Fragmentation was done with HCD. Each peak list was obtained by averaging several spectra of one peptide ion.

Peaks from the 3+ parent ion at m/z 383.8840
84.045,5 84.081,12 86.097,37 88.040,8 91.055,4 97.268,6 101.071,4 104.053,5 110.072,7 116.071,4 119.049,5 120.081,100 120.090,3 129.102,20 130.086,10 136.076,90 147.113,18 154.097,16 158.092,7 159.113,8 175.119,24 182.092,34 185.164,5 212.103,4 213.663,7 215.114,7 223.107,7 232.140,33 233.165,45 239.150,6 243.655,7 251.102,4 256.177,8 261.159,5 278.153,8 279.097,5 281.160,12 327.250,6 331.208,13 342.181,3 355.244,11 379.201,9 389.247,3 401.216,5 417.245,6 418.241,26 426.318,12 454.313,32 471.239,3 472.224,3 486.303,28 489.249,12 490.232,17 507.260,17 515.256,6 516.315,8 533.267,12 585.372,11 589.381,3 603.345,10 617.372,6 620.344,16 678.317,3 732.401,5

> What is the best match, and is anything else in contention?
- VRVVYDSVGR (0.99)

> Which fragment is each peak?
88.040,D immonium
120.081,b2-NH3++
136.076,Y immonium
158.092,y1-NH3+
175.119,y1+
215.114,y2-NH3+
232.140,y2+
239.150,b2-NH3+
251.102,internal YD-CO
256.177,b2+
279.097,internal YD
327.250,a3+
331.208,y3+
355.244,b3+
401.216,y4-NH3+
418.241,y4+
426.318,a4+
454.313,b4+
515.256,y5-H2O+
533.267,y5+
589.381,a5+
617.372,b5+
678.317,y6-H2O+
732.401,b6+

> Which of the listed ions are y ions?
y1, y2, y3, y4 and y5.

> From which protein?
Quinone oxidoreductase 1 (qorA, P28304), residues 210 to 219.

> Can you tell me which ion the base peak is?
m/z: 120.081 | Ion: b2-NH3++ | Description: the first 2 residues (VR), charge 2+ after loss of ammonia